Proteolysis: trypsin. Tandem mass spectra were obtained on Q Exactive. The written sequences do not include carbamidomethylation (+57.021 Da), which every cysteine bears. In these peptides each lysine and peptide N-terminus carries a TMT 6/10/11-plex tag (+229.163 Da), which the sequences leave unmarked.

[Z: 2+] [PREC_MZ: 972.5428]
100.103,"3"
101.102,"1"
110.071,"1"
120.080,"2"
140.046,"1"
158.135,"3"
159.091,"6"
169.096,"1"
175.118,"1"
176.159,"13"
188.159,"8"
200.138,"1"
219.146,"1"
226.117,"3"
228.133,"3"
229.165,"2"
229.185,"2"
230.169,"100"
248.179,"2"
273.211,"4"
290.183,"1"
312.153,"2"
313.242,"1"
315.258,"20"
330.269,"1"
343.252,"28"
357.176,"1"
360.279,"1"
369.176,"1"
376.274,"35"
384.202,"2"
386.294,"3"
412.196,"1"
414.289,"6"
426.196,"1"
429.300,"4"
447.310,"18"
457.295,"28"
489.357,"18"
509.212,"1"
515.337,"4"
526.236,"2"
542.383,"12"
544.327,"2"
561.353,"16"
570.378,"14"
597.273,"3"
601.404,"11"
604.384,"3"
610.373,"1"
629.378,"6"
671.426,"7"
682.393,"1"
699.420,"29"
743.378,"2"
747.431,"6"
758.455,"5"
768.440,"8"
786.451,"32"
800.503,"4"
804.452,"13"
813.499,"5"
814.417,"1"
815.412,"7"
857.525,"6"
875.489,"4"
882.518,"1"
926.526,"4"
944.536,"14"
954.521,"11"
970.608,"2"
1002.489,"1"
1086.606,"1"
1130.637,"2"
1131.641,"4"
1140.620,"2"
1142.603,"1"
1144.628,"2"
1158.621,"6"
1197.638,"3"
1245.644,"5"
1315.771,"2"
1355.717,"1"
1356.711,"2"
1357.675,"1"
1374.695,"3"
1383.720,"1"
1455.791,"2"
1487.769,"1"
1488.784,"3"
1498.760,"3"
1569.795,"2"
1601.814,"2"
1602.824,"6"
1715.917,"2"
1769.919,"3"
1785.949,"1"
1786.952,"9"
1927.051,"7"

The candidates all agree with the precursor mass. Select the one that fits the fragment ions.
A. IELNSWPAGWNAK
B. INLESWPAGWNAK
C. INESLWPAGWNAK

Option B. How many b and y ions match? 15 for A, 19 for B and 15 for C.

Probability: 99%
Peak assignments: 230.169 whole tag; 376.274 y1; 786.451 b5; 699.420 b4; 343.252 b1; 457.295 b2; 315.258 a1; 447.310 y2; 561.353 y3; 570.378 b3; 804.452 y5; 542.383 a3; 954.521 b6-H2O; 768.440 b5-H2O; 671.426 a4; 159.091 immonium W; 747.431 y4; 1158.621 y8; 1245.644 y9; 758.455 a5; 875.489 y6; 429.300 a2; 226.117 internal PAG; 1374.695 y10; 228.133 internal NL; 1197.638 b9; 597.273 internal PAGWNA; 1140.620 b8; 544.327 y3-NH3; 1601.814 y12; 526.236 internal PAGWN; 200.138 internal NL-CO; 169.096 internal PA; 1357.675 y10-NH3; 1487.769 y11; 682.393 b4-NH3; 412.196 internal WPAG; 1355.717 a10; 1383.720 b10; 357.176 internal NLE